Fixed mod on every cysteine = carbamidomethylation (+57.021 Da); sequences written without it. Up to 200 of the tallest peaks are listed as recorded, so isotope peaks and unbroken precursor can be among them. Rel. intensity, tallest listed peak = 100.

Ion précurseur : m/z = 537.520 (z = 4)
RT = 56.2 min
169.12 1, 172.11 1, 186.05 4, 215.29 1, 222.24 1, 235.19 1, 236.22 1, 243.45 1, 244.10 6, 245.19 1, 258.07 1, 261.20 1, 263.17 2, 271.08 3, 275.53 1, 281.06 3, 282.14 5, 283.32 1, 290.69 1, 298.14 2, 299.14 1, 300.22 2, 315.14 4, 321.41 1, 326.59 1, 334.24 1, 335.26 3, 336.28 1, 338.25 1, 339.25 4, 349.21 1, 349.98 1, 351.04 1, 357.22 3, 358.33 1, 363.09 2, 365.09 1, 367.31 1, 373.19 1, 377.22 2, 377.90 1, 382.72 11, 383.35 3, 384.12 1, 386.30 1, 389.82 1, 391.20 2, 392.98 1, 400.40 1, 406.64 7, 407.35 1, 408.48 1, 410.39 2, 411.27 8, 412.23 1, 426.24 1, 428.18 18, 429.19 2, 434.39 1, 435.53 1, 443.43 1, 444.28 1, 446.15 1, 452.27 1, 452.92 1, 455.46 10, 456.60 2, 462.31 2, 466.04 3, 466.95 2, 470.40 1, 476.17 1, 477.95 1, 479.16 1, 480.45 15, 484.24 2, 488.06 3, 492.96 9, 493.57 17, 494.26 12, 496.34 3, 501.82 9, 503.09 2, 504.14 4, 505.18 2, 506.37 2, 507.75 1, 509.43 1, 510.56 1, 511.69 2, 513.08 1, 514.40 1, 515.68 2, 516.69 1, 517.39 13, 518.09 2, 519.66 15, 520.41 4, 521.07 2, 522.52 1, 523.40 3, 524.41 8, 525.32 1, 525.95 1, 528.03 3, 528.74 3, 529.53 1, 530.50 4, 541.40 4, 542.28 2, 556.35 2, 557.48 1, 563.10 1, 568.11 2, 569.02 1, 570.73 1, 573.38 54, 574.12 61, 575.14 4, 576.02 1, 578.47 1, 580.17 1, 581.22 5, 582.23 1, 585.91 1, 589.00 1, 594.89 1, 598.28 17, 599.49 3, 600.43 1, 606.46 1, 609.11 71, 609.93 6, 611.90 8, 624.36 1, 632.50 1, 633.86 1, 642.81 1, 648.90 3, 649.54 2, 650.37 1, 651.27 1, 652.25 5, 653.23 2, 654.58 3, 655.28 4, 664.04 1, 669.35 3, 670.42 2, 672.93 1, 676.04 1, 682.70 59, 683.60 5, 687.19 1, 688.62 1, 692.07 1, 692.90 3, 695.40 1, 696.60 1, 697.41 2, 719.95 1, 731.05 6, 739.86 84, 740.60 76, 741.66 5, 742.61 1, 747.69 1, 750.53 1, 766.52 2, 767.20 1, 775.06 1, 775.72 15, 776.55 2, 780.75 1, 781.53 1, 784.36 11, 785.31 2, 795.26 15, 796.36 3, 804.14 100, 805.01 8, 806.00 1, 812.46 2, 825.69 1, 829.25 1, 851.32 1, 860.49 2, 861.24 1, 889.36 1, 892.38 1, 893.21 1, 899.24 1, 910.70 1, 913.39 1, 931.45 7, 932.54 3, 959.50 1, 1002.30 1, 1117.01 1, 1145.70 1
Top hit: ANELLGADFAWFDVEGHKK (99%)
Elemental formula: C99H143N25O29; Matched intensity: 60%; Bonds covered: 10 of 18; Measured neutral mass: 2146.051 Da
Assigned peaks: y8²⁺ at 480.45 | y9²⁺ at 573.38 | y9³⁺ at 382.72 | y10²⁺ at 609.11 | y11²⁺ at 682.70 | y11³⁺ at 455.46 | y12²⁺ at 739.86 | y13³⁺ at 517.39 | y14²⁺ at 804.14 | y15³⁺ at 574.12 | y16³⁺ at 611.90 | b2 at 186.05 | b3 at 315.14 | b4 at 428.18 | b5 at 541.40 | b7 at 669.35 | b8 at 784.36 | b9 at 931.45 | b10²⁺ at 501.82 | b4-NH3 at 411.27 | b7-NH3 at 652.25 | b10-H2O²⁺ at 492.96 | y5 or b6 at 598.28 | y13²⁺ or b14²⁺ at 775.72 | b4-NH3+i at 412.23 | b4+i at 429.19 | b5+i at 542.28 | b7-NH3+i at 653.23 | b8+i at 785.31 | b9+i at 932.54

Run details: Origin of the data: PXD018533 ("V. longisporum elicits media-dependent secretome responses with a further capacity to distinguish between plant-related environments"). Sample: Verticillium longisporum. Recorded for this sample: strain: Vl43; material: culture supernatant (exoproteome); medium: simulated xylem medium; time: 4 days in test medium after 4 days pre-culture. Protein cleavage by trypsin. The spectra come from LTQ Orbitrap Velos, and fragmentation was by CID. Expect fragment mass errors of up to 0.5 m/z.